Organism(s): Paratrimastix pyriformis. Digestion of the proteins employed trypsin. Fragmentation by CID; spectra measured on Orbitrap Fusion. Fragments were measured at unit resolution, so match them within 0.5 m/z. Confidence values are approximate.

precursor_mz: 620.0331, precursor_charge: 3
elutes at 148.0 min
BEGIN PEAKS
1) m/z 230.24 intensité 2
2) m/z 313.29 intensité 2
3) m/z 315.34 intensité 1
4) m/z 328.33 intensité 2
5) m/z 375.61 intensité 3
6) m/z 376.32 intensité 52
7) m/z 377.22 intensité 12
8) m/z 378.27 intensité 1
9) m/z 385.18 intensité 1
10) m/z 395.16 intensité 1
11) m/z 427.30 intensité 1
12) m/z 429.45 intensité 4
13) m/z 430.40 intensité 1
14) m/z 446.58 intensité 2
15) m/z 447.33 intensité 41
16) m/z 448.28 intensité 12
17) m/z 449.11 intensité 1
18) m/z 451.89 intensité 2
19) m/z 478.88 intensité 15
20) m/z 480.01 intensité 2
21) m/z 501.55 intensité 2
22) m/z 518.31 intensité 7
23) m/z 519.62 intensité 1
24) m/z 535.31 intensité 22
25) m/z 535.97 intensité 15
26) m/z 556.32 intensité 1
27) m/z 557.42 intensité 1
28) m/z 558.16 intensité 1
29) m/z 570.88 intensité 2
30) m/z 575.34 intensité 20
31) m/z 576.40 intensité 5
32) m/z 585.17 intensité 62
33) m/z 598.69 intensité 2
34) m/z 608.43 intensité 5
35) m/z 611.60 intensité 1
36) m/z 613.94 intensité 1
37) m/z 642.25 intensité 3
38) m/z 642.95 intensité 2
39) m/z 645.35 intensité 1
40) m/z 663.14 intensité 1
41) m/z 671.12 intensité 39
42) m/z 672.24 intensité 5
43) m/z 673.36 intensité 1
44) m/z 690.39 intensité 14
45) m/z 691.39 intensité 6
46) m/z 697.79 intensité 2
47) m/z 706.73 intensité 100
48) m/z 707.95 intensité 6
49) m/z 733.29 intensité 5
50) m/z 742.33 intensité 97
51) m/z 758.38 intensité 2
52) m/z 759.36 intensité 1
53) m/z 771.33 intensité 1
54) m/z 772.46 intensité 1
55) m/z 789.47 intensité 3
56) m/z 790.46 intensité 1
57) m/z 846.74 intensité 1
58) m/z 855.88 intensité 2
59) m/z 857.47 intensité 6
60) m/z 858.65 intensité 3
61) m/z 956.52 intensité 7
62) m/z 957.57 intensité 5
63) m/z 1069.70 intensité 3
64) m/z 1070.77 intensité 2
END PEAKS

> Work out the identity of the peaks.
ion	m/z
y1	376.32
y1 13C	377.22
y2	447.33
y2 13C	448.28
b7++	478.88
y8++	501.55
y3	518.31
b8++	535.31
y4	575.34
y4 13C	576.40
b9++	585.17
b11++	671.12
y5	690.39
y5 13C	691.39
b12++	706.73
b13++	742.33
b5	758.38
b5 13C	759.36
y6	789.47
y6 13C	790.46
b6	857.47
b6 13C	858.65
b7	956.52
b7 13C	957.57
b8	1069.70
b8 13C	1070.77

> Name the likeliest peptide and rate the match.
[TMT6plex]-GWDGLVVLVDGAAK[TMT6plex], probability 99%

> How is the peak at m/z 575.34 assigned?
It is y4 at m/z 575.34: the last 4 residues (GAAK), charge 1+.

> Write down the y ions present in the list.
y1, y2, y3, y4, y5, y6 and y8.

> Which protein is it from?
Tyrosine-protein kinase ephrin type A/B receptor-like domain-containing protein (PAPYR_9909, A0ABQ8UAX9), residues 260 to 273.

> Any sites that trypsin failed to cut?
Missed cleavages: none.